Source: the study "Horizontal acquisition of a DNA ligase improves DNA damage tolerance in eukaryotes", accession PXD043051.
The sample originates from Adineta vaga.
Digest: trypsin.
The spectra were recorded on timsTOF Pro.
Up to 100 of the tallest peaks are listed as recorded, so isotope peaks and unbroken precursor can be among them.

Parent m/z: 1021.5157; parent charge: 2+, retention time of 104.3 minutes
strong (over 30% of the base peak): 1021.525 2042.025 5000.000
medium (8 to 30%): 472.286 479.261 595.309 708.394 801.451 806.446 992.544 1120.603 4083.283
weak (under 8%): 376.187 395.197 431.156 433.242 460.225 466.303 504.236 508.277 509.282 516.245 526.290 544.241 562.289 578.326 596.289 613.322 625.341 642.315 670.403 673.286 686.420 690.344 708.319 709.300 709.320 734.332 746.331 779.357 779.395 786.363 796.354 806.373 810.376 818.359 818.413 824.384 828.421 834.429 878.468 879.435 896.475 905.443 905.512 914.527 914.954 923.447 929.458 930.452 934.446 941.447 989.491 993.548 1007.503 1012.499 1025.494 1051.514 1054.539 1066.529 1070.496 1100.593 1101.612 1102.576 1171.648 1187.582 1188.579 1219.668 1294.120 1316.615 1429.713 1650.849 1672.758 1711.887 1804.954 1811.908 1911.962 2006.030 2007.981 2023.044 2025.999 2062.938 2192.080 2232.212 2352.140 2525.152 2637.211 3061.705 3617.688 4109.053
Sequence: [-17.0265]-QITSISIEPGVDVEVTVADS, probability 0.90
Molecular formula: C88H144N20O35
Mass error: +3.2 ppm
Intensity explained: 29%
Bond coverage: 4 of 19
Precursor neutral mass: 2041.017 Da
Marked peaks: y9+ = 934.446, y12+ = 1187.582, y14+ = 1429.713, b5+ = 526.290, b6+ = 613.322, b4-H2O+ = 395.197, b5-H2O+ = 508.277, b6-H2O+ = 595.309, b7-H2O+ = 708.394, parent++ = 1021.525, parent+ = 2042.025, y12+ isotope = 1188.579